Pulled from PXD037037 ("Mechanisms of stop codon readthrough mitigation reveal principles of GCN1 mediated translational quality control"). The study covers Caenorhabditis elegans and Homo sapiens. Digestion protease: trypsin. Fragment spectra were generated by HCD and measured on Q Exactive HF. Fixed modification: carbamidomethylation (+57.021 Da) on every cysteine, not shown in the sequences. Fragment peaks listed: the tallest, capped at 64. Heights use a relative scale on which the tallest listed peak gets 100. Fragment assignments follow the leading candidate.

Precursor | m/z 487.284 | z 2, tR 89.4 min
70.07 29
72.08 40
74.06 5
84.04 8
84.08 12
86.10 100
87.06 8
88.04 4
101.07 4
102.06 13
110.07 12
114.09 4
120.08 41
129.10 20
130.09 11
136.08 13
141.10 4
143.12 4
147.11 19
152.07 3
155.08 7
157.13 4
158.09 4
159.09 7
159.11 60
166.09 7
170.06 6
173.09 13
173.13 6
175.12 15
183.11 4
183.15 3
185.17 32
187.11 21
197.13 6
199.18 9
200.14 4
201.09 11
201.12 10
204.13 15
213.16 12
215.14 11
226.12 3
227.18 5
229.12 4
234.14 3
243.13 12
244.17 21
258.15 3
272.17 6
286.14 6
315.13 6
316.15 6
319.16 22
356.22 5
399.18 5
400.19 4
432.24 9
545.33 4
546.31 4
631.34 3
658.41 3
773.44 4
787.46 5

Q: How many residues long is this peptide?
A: Number of residues: 9.

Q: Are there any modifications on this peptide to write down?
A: Yes. The peptide carries the following: deamidation on N7.

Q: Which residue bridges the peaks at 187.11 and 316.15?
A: Subtraction gives 129.04, which matches the residue mass of glutamate (E) (129.04).

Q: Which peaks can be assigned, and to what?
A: 147.11 is y1 | 204.13 is y2 | 319.16 is y3 | 432.24 is y4 | 545.33 is y5 | 658.41 is y6 | 787.46 is y7 | 187.11 is b2 | 316.15 is b3 | 129.10 is y1-H2O | 130.09 is y1-NH3 | 159.11 is a2 | 199.18 is internal LL-CO | 201.12 is internal VE-CO | 215.14 is internal EL-CO | 227.18 is internal LL | 229.12 is internal VE | 243.13 is internal EL | 286.14 is internal IN(+0.98)G | 356.22 is internal ELL | 72.08 is Imm-V | 84.04 is Imm-E-H2O | 84.08 is Imm-K-NH3 | 86.10 is Imm-L/I | 102.06 is Imm-E

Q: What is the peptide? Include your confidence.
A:
1. SVELLIN(+0.98)GK	99%

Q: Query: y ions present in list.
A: y1, y2, y3, y4, y5, y6 and y7.

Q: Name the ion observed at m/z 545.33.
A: Ion y5 is the peak at m/z 545.33: the last 5 residues (LINGK), charge 1+.

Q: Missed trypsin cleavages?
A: It has none.